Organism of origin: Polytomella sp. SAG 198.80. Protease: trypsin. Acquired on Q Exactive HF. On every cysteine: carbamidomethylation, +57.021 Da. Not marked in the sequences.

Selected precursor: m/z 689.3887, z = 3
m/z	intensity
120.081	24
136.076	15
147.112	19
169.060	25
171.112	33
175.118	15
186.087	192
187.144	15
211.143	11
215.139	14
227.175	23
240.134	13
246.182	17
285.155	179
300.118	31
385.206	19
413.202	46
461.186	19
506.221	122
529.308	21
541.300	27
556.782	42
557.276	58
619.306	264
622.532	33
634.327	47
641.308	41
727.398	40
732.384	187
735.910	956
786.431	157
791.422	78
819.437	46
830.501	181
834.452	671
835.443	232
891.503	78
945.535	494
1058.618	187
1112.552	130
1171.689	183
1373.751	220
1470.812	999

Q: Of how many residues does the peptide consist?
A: Length: 19 residues.

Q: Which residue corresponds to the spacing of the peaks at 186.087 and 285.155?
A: It works out to 99.068, which fits valine (V) (residue mass 99.068).

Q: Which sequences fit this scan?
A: GQVLPTPSDLIDTVRDIVK - high, 99%

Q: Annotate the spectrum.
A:
147.112,y1
169.060,b2-NH3
186.087,b2
211.143,internal LP
227.175,internal LI
246.182,y2
285.155,b3
300.118,internal PSD
413.202,internal PSDL
641.308,internal PSDLID
727.398,y13-NH3 2+
735.910,y13 2+
786.431,y14 2+
830.501,y7
891.503,y16 2+
945.535,y8
1058.618,y9
1373.751,y12
1470.812,y13

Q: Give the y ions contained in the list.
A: y1, y2, y7, y8, y9, y12, y13, y14 and y16.

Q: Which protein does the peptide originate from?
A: diaminopimelate decarboxylase (PPAR00522_LOCUS563, A0A7S0UMD3, Polytomella parva), residues 299 to 317 (shared; other genes: 1).

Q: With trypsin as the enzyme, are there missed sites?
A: 1 found, after R15.